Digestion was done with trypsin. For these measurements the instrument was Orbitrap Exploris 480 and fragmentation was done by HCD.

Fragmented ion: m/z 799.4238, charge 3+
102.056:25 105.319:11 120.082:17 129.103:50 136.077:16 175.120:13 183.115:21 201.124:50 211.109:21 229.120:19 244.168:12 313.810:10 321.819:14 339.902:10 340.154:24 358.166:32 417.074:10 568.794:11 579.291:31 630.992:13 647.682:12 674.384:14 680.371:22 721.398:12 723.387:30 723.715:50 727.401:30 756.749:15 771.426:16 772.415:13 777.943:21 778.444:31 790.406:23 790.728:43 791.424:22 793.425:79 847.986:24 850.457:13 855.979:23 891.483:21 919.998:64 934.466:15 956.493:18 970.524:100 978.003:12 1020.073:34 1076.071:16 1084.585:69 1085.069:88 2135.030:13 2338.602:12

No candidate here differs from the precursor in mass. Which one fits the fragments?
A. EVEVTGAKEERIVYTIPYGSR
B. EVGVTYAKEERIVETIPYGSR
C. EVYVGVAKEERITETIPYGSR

Option A, EVEVTGAKEERIVYTIPYGSR. Looking at matched b and y ions, we get 11 for A, 5 for B and 6 for C.

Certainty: secure, 99%
Fragment annotation: 175.120 (y1), 579.291 (y5), 793.425 (y7), 956.493 (y8), 727.401 (y12++), 855.979 (y14++), 891.483 (y15++), 919.998 (y16++), 970.524 (y17++), 1020.073 (y18++), 680.371 (y18+++), 1084.585 (y19++), 723.387 (y19+++), 229.120 (b2), 358.166 (b3), 1076.071 (y19-NH3++), 211.109 (b2-H2O), 340.154 (b3-H2O), 102.056 (a1), 201.124 (a2), 136.077 (Imm-Y), 723.715 (y19+++ iso1)